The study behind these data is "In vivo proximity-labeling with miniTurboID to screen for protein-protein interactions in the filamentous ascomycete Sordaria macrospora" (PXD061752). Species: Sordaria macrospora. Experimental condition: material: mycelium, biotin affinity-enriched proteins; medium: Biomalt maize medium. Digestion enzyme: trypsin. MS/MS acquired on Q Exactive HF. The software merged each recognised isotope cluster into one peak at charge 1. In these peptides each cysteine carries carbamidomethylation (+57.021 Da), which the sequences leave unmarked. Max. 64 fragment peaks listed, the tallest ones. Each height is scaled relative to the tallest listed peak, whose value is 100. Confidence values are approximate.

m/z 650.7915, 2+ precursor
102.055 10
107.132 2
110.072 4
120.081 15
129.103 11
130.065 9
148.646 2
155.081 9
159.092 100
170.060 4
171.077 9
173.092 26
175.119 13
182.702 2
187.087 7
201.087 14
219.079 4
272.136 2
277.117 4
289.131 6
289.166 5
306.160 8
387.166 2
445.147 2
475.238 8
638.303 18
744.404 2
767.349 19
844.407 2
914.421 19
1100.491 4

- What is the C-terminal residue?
  The residue is arginine (R).

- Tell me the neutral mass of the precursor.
  It is 1299.568 Da, since (m/z − 1.00728) × 2 gives that value.

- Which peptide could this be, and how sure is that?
  AEWFEYWNR
ID confidence: 0.99
Close rivals: none in contention

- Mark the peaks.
  102.055,imm E
120.081,imm F
159.092,imm W
173.092,a2
175.119,y1
201.087,b2
272.136,y2-NH3
277.117,FE internal
289.166,y2
387.166,b3
475.238,y3
638.303,y4
767.349,y5
914.421,y6
1100.491,y7

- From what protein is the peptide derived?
  amidase (SMACR_01628, A0A8S8ZWM5), residues 436 to 444.